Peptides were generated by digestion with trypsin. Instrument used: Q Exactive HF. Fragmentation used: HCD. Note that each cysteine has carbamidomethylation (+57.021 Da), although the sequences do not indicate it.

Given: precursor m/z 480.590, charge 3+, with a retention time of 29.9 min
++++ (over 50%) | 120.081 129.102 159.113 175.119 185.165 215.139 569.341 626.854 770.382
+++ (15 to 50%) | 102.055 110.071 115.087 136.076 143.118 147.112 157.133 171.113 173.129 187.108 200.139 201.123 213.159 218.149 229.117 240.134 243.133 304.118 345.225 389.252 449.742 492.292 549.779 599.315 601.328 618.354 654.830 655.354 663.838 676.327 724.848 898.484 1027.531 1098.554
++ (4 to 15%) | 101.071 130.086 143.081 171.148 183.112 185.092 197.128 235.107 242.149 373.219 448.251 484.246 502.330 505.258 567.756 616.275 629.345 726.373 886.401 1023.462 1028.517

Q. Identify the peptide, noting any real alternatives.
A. IEVAEKDYFGLR
How sure: confident
Not ruled out: none

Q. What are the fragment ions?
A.
175.119,y1 +R
345.225,y3 +GL
492.292,y4 +F
655.354,y5 +Y
770.382,y6 +D
898.484,y7 +K
449.742,y7++
1027.531,y8 +E
1098.554,y9 +A
549.779,y9++
599.315,y10++ +V
663.838,y11++ +E
243.133,b2 +IE
505.258,y8-H2O++
654.830,y11-H2O++
215.139,a2
102.055,imm. E
120.081,imm. F
136.076,imm. Y

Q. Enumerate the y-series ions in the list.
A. y1, y3, y4, y5, y6, y7, y8, y9, y10 and y11.

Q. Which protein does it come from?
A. FERM domain-containing protein (pdam_00017598, A0A3M6TCR8, Pocillopora damicornis), residues 97 to 108; number of other genes with the same peptide: 1.